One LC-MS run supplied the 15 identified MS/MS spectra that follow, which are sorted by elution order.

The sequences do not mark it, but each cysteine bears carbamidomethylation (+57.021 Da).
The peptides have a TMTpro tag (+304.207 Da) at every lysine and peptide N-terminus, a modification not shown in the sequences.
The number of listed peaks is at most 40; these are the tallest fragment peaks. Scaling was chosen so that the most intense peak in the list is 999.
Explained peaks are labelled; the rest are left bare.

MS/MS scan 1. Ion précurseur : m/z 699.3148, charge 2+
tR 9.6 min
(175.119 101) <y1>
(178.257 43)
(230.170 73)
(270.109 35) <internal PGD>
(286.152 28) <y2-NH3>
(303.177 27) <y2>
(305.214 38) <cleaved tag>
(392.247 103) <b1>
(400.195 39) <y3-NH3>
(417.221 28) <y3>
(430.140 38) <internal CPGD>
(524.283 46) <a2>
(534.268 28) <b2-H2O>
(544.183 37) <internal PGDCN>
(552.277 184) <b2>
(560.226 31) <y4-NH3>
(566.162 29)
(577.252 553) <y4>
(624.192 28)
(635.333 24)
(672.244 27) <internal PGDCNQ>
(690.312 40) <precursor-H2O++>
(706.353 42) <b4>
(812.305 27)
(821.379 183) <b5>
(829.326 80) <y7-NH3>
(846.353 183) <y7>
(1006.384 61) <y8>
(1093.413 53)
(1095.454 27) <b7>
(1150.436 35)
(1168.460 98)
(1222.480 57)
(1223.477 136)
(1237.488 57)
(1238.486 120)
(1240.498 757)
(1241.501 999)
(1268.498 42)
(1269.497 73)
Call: SCPGDCNQR
Estimated confidence: very high
Other possibilities: none found
Theoretical neutral mass: 1396.6148 Da
Share of listed intensity explained: 42%

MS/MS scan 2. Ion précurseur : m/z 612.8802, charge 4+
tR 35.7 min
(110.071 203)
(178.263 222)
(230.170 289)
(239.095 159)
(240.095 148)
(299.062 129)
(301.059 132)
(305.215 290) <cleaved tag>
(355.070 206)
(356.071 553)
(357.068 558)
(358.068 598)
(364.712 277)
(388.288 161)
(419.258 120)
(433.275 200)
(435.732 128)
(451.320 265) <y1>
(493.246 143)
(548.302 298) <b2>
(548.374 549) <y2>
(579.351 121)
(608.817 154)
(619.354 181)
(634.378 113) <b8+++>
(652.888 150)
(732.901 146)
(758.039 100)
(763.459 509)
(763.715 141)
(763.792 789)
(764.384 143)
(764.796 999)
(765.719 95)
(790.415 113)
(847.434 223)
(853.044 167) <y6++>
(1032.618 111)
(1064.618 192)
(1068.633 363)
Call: ENPVYEKKPK
Estimated confidence: high
Other possibilities: none found
Theoretical neutral mass: 2447.4894 Da
Share of listed intensity explained: 16%
Taxon: Mus musculus

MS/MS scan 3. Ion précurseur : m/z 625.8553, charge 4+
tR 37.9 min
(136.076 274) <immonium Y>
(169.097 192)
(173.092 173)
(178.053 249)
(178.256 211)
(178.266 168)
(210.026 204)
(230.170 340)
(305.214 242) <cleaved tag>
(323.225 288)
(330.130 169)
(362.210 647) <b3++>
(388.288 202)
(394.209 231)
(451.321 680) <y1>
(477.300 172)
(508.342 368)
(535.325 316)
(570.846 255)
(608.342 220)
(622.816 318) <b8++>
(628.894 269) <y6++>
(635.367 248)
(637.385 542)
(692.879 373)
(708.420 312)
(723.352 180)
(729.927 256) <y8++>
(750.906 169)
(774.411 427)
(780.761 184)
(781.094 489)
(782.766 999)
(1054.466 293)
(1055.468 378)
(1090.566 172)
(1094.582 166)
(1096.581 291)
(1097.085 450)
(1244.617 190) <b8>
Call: RFDGYVSDSATNKK
Estimated confidence: high
Other possibilities: none found
Theoretical neutral mass: 2499.3903 Da
Share of listed intensity explained: 23%
Taxon: Mus musculus

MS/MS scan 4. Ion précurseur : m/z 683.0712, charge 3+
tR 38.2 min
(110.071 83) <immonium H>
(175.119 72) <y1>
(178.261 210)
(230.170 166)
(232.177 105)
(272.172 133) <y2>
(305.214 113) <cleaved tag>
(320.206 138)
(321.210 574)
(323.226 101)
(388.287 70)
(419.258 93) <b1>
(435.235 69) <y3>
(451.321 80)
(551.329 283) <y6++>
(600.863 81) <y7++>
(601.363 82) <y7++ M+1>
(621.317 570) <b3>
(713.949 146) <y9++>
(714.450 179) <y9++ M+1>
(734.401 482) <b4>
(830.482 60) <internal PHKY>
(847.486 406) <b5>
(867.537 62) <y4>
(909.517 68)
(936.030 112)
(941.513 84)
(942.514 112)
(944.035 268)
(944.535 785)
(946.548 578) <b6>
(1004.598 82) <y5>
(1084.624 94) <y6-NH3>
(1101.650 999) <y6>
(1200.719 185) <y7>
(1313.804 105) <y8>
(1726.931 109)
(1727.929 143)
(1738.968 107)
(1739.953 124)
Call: NSDIIVPHKYPR
Estimated confidence: very high
Other possibilities: none found
Theoretical neutral mass: 2046.1871 Da
Share of listed intensity explained: 60%
Taxon: Mus musculus

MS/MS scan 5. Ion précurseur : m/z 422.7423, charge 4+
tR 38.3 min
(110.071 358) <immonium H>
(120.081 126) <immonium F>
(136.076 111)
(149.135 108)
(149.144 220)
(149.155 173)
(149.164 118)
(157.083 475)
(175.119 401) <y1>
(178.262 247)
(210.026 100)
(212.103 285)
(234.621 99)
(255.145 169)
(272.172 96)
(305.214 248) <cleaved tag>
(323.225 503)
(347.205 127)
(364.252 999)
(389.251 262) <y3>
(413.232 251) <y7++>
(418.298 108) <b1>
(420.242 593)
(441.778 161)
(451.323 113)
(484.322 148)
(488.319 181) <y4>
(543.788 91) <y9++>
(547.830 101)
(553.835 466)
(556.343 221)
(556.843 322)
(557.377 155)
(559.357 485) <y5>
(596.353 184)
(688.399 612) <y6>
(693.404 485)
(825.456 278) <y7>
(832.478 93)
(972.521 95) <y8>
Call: LSPNFHEAVTLR
Estimated confidence: very high
Other possibilities: none found
Theoretical neutral mass: 1686.9378 Da
Share of listed intensity explained: 34%
Taxon: Mus musculus

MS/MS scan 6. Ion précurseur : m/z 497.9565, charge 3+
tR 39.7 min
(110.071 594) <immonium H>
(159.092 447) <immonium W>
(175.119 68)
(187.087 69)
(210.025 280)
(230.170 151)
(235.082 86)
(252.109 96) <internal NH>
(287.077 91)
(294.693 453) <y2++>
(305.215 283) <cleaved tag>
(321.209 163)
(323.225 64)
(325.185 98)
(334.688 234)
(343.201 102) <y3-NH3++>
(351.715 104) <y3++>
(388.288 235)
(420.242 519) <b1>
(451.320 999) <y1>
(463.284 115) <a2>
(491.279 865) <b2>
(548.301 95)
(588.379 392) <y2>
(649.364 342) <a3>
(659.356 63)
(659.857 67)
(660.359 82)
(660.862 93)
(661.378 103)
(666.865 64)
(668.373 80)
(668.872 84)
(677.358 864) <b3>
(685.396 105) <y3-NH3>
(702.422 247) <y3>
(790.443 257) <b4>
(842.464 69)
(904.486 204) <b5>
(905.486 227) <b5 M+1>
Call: DAWLNHK
Estimated confidence: very high
Other possibilities: none found
Theoretical neutral mass: 1490.8491 Da
Share of listed intensity explained: 76%
Taxon: Mus musculus

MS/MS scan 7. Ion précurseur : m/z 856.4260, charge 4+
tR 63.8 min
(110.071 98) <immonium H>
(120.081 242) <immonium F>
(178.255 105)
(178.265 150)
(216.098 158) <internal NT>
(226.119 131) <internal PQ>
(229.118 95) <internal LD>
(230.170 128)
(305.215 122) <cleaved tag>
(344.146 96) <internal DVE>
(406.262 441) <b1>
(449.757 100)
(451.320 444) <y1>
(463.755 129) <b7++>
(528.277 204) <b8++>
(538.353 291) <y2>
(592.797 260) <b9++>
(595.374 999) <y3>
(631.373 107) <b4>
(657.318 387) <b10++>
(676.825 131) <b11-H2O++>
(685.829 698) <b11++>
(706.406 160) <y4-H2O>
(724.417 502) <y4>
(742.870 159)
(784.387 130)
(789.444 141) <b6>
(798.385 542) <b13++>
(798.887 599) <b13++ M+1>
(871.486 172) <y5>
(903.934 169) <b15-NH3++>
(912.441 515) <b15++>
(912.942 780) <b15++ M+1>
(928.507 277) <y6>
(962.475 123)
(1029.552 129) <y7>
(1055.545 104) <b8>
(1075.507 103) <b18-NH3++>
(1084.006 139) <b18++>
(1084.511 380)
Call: TPGATGHEEEGPQLDVEDLNTGFEGSK
Estimated confidence: very high
Other possibilities: none found
Theoretical neutral mass: 3421.6771 Da
Share of listed intensity explained: 88%
Taxon: Mus musculus

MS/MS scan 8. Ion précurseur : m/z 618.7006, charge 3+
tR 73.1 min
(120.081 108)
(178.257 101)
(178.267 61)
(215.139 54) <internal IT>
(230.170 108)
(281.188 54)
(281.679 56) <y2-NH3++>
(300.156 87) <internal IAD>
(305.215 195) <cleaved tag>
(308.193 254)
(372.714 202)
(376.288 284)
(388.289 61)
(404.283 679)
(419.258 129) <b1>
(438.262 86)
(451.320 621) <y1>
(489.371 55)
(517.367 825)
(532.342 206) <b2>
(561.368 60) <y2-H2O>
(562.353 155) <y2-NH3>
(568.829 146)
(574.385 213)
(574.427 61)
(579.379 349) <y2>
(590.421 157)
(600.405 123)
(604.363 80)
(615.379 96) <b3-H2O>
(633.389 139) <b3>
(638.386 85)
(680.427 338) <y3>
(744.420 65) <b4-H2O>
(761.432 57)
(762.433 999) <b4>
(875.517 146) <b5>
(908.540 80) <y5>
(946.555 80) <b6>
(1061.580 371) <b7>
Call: NITEIADLTQK
Estimated confidence: very high
Other possibilities: none found
Theoretical neutral mass: 1853.0755 Da
Share of listed intensity explained: 53%
Taxon: Mus musculus

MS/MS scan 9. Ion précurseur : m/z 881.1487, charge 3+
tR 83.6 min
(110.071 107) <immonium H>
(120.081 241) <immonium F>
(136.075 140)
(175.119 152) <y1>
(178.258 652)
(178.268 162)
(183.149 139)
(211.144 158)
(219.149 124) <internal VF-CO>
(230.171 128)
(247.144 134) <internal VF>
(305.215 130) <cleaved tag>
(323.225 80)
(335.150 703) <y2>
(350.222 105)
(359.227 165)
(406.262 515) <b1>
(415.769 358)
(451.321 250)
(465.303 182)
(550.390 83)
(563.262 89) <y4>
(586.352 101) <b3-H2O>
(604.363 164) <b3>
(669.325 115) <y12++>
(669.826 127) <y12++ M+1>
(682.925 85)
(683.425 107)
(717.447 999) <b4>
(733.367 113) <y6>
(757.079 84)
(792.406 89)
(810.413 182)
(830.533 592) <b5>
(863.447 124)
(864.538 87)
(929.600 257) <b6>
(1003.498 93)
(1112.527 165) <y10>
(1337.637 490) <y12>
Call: TPTLIVFVEPQGGHQGILDCR
Estimated confidence: high
Other possibilities: none found
Theoretical neutral mass: 2640.4018 Da
Share of listed intensity explained: 61%
Taxon: Mus musculus

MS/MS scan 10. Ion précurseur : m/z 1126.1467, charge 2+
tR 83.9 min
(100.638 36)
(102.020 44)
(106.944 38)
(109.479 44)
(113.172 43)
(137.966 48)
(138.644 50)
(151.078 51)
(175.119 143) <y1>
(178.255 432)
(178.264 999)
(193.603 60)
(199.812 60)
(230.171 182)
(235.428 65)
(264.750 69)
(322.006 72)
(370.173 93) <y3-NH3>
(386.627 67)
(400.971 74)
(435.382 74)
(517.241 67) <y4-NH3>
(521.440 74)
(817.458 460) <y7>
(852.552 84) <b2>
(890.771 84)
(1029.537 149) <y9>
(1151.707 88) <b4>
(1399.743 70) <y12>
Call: DKWLAPDGLIFPDR
Estimated confidence: high
Other possibilities: none found
Theoretical neutral mass: 2250.2658 Da
Share of listed intensity explained: 30%
Taxon: Mus musculus

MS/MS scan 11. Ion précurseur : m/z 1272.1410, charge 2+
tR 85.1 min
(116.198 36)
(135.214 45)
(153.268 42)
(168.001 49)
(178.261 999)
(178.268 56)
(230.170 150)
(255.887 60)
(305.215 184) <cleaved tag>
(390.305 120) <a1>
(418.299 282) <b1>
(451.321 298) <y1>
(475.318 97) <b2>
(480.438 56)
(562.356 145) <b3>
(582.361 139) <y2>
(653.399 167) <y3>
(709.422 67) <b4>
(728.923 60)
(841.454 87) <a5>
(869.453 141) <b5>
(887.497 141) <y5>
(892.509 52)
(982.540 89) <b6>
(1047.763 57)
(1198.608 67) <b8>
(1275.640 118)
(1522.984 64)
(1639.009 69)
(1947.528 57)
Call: LGSFCLSEAGAGSDSFAMK
Estimated confidence: very high
Other possibilities: none found
Theoretical neutral mass: 2542.2693 Da
Share of listed intensity explained: 51%
Taxon: Mus musculus

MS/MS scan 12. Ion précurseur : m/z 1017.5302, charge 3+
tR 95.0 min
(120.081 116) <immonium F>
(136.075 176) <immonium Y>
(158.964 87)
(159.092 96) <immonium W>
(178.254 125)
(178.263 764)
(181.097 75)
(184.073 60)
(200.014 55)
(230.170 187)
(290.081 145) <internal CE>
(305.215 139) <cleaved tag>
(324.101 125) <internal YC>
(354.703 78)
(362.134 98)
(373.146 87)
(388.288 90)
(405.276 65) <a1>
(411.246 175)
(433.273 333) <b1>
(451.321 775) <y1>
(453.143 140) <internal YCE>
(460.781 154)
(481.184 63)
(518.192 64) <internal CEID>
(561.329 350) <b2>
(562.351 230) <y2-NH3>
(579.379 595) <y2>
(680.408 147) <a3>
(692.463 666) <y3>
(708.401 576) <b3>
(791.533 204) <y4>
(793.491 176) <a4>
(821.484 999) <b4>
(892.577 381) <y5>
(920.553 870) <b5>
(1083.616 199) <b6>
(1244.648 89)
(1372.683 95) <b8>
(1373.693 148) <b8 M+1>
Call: QQFLVYCEIDGSGNGWTVLQK
Estimated confidence: high
Other possibilities: none found
Theoretical neutral mass: 3049.5828 Da
Share of listed intensity explained: 78%
Taxon: Mus musculus

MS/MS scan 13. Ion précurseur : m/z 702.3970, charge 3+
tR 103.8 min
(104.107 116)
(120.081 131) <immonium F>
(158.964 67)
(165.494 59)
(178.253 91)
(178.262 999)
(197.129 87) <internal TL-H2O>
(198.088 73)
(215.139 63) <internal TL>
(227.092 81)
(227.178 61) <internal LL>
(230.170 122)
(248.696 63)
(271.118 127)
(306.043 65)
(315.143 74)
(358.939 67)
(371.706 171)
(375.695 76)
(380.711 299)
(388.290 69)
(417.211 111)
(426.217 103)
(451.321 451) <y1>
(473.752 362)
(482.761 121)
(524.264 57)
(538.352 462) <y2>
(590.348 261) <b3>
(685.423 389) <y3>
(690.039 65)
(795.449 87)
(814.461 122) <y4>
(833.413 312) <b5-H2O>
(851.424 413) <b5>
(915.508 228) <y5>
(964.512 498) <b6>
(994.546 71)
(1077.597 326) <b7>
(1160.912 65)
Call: DGICTLLITEFSK
Estimated confidence: very high
Other possibilities: none found
Theoretical neutral mass: 2104.1735 Da
Share of listed intensity explained: 51%
Taxon: Mus musculus

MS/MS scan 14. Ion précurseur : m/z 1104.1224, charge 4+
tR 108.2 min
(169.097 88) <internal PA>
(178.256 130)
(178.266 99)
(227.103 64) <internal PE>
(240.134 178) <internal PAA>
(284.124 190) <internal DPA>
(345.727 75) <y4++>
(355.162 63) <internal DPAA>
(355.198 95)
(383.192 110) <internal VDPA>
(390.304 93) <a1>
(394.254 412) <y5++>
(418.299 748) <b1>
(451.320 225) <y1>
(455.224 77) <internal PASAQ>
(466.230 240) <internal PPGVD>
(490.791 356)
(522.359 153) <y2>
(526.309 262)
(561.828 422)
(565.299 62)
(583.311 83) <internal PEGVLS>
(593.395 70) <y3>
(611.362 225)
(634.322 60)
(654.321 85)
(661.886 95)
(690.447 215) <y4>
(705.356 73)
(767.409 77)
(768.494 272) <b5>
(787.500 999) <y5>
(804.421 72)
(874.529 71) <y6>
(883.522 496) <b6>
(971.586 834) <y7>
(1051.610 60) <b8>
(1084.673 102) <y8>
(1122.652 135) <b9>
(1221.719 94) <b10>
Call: LPPGVDPAAVTSALSPEGVLSIQATPASAQAQLPSPPAAK
Estimated confidence: high
Other possibilities: none found
Theoretical neutral mass: 4412.4452 Da
Share of listed intensity explained: 74%
Taxon: Mus musculus

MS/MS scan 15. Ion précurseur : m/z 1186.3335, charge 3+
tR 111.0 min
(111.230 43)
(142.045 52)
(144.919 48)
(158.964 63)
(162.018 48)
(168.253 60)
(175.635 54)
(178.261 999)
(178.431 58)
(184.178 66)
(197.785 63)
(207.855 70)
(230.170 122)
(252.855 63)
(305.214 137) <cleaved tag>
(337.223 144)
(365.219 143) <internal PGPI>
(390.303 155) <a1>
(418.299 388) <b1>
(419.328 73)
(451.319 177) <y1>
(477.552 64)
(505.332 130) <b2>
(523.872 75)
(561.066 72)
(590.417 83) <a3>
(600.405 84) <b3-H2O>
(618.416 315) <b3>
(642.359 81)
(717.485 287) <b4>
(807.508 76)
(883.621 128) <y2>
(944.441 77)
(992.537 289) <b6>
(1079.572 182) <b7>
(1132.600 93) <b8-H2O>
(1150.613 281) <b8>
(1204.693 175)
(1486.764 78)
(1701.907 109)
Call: LSLVCDSAPGPITMDLTGDLEALKK
Estimated confidence: high
Other possibilities: none found
Theoretical neutral mass: 3555.9714 Da
Share of listed intensity explained: 50%
Taxon: Mus musculus

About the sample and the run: The biological material was derived from Mus musculus. Conditions of this sample: material: heart. Peptides were produced with trypsin as the protease. The fragmentation method was HCD, and the measurements were made on Orbitrap Fusion Lumos.